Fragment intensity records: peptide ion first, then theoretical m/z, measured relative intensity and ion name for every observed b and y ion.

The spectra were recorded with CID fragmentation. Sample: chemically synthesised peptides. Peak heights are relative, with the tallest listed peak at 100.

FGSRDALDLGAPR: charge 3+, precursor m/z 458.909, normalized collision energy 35
1103.548; 1 <b11> / 1032.511; 1 <b10> / 975.489; 1 <b9> / 927.489; 1 <y9> / 862.405; 19 <b8> / 812.462; 1 <y8>
747.378; 10 <b7> / 741.425; 1 <y7> / 634.294; 3 <b6> / 628.341; 14 <y6> / 614.326; 4 <y12++> / 585.815; 5 <y11++>
563.257; 1 <b5> / 552.278; 2 <b11++> / 542.299; 1 <y10++> / 516.759; 6 <b10++> / 513.314; 16 <y5> / 488.248; 55 <b9++>
464.248; 1 <y9++> / 448.230; 1 <b4> / 431.706; 44 <b8++> / 406.735; 1 <y8++> / 400.230; 100 <y4> / 374.193; 7 <b7++>
371.216; 1 <y7++> / 343.209; 12 <y3> / 317.651; 1 <b6++> / 314.674; 6 <y6++> / 292.129; 1 <b3> / 282.132; 1 <b5++>
272.172; 8 <y2> / 257.161; 12 <y5++> / 224.619; 1 <b4++> / 205.097; 1 <b2> / 200.619; 1 <y4++> / 175.119; 1 <y1>
172.108; 1 <y3++> / 136.589; 1 <y2++>

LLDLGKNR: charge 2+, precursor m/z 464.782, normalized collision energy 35
815.473; 5 <y7> / 754.446; 2 <b7> / 702.389; 100 <y6> / 640.403; 2 <b6> / 587.362; 45 <y5> / 512.308; 2 <b5>
474.278; 61 <y4> / 417.257; 9 <y3> / 408.240; 52 <y7++> / 377.727; 1 <b7++> / 351.698; 70 <y6++> / 342.202; 43 <b3>
320.705; 1 <b6++> / 294.185; 21 <y5++> / 289.162; 9 <y2> / 237.643; 2 <y4++> / 227.175; 17 <b2> / 175.119; 3 <y1>

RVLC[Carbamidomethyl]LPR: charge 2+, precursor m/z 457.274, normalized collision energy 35
757.439; 33 <y6> / 739.428; 26 <b6> / 658.370; 22 <y5> / 642.376; 71 <b5> / 545.286; 15 <y4> / 529.292; 86 <b4>
385.256; 100 <y3> / 379.223; 17 <y6++> / 370.218; 12 <b6++> / 369.261; 14 <b3> / 321.691; 2 <b5++> / 273.147; 4 <y4++>
272.172; 29 <y2> / 265.149; 7 <b4++> / 256.177; 8 <b2> / 175.119; 28 <y1>

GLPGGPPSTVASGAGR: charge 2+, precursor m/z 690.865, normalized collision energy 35
1210.617; 1 <y14> / 1206.611; 1 <b15> / 1149.590; 1 <b14> / 1113.565; 1 <y13> / 1078.553; 1 <b13> / 1056.543; 2 <y12>
1021.531; 1 <b12> / 999.522; 6 <y11> / 934.499; 1 <b11> / 902.469; 1 <y10> / 863.462; 1 <b10> / 805.416; 1 <y9>
764.394; 1 <b9> / 718.384; 1 <y8> / 663.346; 1 <b8> / 662.354; 1 <y15++> / 617.337; 1 <y7> / 605.812; 100 <y14++>
576.314; 1 <b7> / 557.286; 1 <y13++> / 528.775; 1 <y12++> / 518.268; 1 <y6> / 500.265; 6 <y11++> / 479.261; 1 <b6>
451.738; 1 <y10++> / 447.231; 1 <y5> / 382.208; 2 <b5> / 360.199; 1 <y4> / 359.696; 1 <y8++> / 325.187; 1 <b4>
303.178; 1 <y3> / 268.166; 1 <b3> / 232.140; 1 <y2>

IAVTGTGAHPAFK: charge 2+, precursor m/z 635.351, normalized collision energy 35
1156.611; 5 <y12> / 1123.589; 11 <b12> / 1085.574; 15 <y11> / 986.505; 72 <y10> / 976.521; 8 <b11> / 905.484; 2 <b10>
885.458; 73 <y9> / 828.436; 29 <y8> / 808.431; 66 <b9> / 727.389; 47 <y7> / 671.372; 10 <b8> / 670.367; 16 <y6>
600.335; 12 <b7> / 599.330; 25 <y5> / 578.809; 32 <y12++> / 562.298; 1 <b12++> / 543.314; 100 <b6> / 543.291; 100 <y11++>
493.756; 49 <y10++> / 462.271; 85 <y4> / 453.246; 1 <b10++> / 443.233; 10 <y9++> / 442.266; 5 <b5> / 414.722; 5 <y8++>
385.245; 10 <b4> / 365.218; 5 <y3> / 364.198; 1 <y7++> / 335.687; 1 <y6++> / 294.181; 9 <y2> / 284.197; 8 <b3>
185.128; 5 <b2>

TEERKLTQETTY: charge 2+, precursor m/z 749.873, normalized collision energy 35
1317.664; 1 <b11> / 1268.648; 4 <y10> / 1216.617; 6 <b10> / 1139.605; 8 <y9> / 1115.569; 41 <b9> / 986.527; 49 <b8>
983.504; 8 <y8> / 858.468; 31 <b7> / 855.409; 4 <y7> / 757.420; 24 <b6> / 699.349; 4 <y11++> / 659.336; 82 <b11++>
644.336; 28 <b5> / 641.278; 80 <y5> / 634.828; 100 <y10++> / 608.812; 29 <b10++> / 570.306; 44 <y9++> / 558.288; 24 <b9++>
516.241; 21 <b4> / 513.219; 12 <y4> / 493.767; 12 <b8++> / 492.256; 1 <y8++> / 429.738; 3 <b7++> / 384.177; 5 <y3>
379.214; 3 <b6++> / 360.140; 6 <b3> / 283.129; 15 <y2> / 231.098; 11 <b2>

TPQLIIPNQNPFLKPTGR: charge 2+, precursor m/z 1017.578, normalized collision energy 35
1860.038; 1 <b17> / 1836.049; 1 <y16> / 1803.016; 1 <b16> / 1707.990; 2 <y15> / 1604.916; 6 <b14> / 1594.906; 5 <y14>
1481.822; 27 <y13> / 1476.821; 4 <b13> / 1368.738; 100 <y12> / 1363.737; 1 <b12> / 1271.686; 2 <y11> / 1216.668; 1 <b11>
1157.643; 2 <y10> / 1119.616; 3 <b10> / 1029.584; 3 <y9> / 1005.573; 1 <b9> / 967.055; 3 <y17++> / 930.523; 1 <b17++>
918.528; 4 <y16++> / 915.541; 9 <y8> / 902.012; 1 <b16++> / 877.514; 1 <b8> / 854.499; 3 <y15++> / 851.488; 1 <b15++>
818.488; 1 <y7> / 802.962; 1 <b14++> / 797.957; 1 <y14++> / 763.471; 1 <b7> / 741.415; 3 <y13++> / 684.873; 5 <y12++>
671.420; 2 <y6> / 666.419; 9 <b6> / 636.346; 1 <y11++> / 579.325; 1 <y10++> / 558.336; 5 <y5> / 553.334; 10 <b5>
515.296; 1 <y9++> / 440.250; 4 <b4> / 430.241; 9 <y4> / 327.166; 1 <b3>